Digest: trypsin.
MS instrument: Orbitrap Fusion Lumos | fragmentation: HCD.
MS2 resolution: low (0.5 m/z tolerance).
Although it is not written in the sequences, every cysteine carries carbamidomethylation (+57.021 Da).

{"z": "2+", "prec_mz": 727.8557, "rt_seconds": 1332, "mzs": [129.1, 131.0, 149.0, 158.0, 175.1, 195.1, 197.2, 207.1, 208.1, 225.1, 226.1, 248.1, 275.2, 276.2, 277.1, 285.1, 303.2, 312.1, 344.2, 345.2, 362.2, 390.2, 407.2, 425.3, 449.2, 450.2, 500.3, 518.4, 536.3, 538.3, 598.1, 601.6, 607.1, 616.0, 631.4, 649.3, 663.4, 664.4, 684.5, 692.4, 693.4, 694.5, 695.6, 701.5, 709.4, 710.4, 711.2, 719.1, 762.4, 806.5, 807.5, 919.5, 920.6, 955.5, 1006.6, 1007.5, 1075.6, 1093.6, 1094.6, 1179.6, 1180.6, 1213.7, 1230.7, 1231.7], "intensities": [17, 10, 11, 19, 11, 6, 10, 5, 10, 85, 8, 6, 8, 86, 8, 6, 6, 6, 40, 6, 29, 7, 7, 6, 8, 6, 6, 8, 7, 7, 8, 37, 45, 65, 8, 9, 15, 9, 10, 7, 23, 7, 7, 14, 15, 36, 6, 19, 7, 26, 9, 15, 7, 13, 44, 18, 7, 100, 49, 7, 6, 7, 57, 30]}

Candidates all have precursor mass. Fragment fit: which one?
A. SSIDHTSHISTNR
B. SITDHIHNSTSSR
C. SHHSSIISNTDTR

C; SHHSSIISNTDTR. b and y ions matched to peaks: 4 for A, 3 for B and 18 for C.

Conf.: almost certain
Fragment annotation: 175.1 -> y1 | 197.2 -> a2 | 207.1 -> b2-H2O | 208.1 -> b2-NH3 | 225.1 -> b2 | 276.2 -> y2 | 344.2 -> b3-H2O | 362.2 -> b3 | 425.3 -> b8++ | 449.2 -> b4 | 518.4 -> b5-H2O | 536.3 -> b5 | 538.3 -> y10-H2O++ | 607.1 -> y11-H2O++ | 616.0 -> y11++ | 631.4 -> b6-H2O | 649.3 -> b6 | 684.5 -> y12++ | 693.4 -> y6 | 694.5 -> y6 iso1 | 719.1 -> precursor-H2O++ | 762.4 -> b7 | 806.5 -> y7 | 807.5 -> y7 iso1 | 919.5 -> y8 | 920.6 -> y8 iso1 | 1006.6 -> y9 | 1007.5 -> y9 iso1 | 1075.6 -> y10-H2O | 1093.6 -> y10 | 1094.6 -> y10 iso1 | 1179.6 -> b11 | 1180.6 -> b11 iso1 | 1213.7 -> y11-NH3 | 1230.7 -> y11 | 1231.7 -> y11 iso1